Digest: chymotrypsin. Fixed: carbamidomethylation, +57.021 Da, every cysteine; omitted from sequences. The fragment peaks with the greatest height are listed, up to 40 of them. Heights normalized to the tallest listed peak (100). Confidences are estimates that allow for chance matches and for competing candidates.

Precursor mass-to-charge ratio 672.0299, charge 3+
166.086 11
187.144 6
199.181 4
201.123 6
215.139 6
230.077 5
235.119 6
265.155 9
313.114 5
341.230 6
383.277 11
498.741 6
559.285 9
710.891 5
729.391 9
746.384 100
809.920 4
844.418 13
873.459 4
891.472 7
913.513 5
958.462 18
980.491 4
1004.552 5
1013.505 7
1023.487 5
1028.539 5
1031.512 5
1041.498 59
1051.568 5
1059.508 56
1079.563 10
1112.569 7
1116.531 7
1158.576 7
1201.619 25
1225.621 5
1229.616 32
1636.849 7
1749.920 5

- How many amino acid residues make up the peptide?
  A total of 17 residues.

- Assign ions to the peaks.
  y1 (166.086), a2 (187.144), b2 (215.139), y2 (265.155), b12++ (710.891), b6 (746.384), b14-H2O++ (809.920), y15-H2O++ (891.472), b8 (980.491), a9 (1051.568), b9 (1079.563), b14 (1636.849), b15 (1749.920)

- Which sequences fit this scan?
  TIRYPDPHVKVNDTIVF
Estimated confidence: high
Not ruled out: none

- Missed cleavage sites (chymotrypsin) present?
  None.

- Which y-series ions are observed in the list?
  y1 and y2.

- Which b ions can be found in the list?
  b2, b6, b8, b9, b12, b14 and b15.

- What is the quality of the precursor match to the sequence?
  m/z calculated: 672.0301. Resulting error: -0.2 ppm.